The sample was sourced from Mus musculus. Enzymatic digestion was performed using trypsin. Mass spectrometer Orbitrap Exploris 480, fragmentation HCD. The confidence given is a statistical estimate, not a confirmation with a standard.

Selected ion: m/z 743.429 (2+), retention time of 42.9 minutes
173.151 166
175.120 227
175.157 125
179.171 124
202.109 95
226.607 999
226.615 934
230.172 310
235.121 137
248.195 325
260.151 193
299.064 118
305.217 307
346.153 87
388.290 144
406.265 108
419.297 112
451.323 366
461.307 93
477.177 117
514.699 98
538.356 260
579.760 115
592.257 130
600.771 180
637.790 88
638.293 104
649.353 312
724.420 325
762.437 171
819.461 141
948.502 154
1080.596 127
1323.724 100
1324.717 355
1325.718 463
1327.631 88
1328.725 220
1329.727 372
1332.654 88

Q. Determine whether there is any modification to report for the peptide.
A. Yes, this peptide has a TMTpro tag on the N-terminus and a TMTpro tag on K8.

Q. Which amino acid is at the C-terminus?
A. K (lysine).

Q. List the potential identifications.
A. [+304.2071]-TENLGESK[+304.2071] [99%]

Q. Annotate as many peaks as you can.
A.
- cleaved tag, 305.217
- b1, 406.265
- y1, 451.323
- y2, 538.356
- b3, 649.353
- y4, 724.420
- b4, 762.437
- b5, 819.461
- b6, 948.502
- y7, 1080.596

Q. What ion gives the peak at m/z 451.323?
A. What appears at m/z 451.323 is y1, namely the last residue (K), charge 1+.

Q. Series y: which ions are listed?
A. y1, y2, y4 and y7.